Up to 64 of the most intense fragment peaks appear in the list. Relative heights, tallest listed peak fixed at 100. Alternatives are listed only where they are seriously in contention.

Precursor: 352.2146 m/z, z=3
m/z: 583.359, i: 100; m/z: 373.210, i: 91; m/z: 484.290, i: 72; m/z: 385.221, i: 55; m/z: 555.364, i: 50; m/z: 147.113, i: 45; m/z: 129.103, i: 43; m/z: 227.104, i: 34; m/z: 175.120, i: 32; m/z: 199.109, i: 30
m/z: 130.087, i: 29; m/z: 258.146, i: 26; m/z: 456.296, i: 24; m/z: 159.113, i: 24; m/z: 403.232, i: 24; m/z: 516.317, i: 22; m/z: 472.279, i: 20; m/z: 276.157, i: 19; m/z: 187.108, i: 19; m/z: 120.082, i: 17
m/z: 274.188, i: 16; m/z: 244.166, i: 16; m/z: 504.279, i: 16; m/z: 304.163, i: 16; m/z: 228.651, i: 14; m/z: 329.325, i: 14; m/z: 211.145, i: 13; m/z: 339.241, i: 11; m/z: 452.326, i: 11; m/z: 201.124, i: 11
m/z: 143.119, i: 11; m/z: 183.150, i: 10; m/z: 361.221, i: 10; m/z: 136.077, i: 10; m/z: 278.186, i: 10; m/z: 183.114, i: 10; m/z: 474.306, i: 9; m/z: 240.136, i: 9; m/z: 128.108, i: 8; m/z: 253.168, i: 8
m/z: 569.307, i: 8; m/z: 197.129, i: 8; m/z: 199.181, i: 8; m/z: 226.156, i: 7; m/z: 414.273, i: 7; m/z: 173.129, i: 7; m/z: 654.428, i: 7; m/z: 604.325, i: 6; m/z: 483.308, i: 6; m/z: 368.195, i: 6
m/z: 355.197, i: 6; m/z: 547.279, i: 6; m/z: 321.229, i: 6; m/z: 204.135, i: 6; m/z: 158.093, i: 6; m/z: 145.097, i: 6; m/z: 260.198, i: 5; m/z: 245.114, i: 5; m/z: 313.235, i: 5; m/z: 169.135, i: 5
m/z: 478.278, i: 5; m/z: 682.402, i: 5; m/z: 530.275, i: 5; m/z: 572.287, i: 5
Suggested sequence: LRDVVVPEK
Assignment confidence: 0.99
Formula: C47H83N13O14 | Precursor mass error: +3.5 ppm | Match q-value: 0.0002 | Order not fixed by the main ion series: L1-D3
Annotated peaks:
m/z 583.359: b5
m/z 373.210: y3
m/z 484.290: b4
m/z 385.221: b3
m/z 555.364: a5
m/z 147.113: y1
m/z 129.103: y1-H2O
m/z 227.104: internal PE
m/z 199.109: internal PE-CO
m/z 130.087: y1-NH3
m/z 258.146: y2-H2O
m/z 456.296: a4
m/z 472.279: y4
m/z 276.157: y2
m/z 187.108: y3++
m/z 253.168: b2-NH3
m/z 197.129: internal VP
m/z 368.195: b3-NH3
m/z 355.197: y3-H2O
m/z 169.135: internal VP-CO

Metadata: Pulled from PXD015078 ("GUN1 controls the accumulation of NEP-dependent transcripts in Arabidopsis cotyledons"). The sample was obtained from Arabidopsis thaliana. Sample details: strain: Col-0; genotype: wild type; material: seedlings (cotyledons); treatment: none (no lincomycin); time: 6 days after sowing; extract: soluble protein fraction. The proteins were cleaved with trypsin. The instrument was Q Exactive.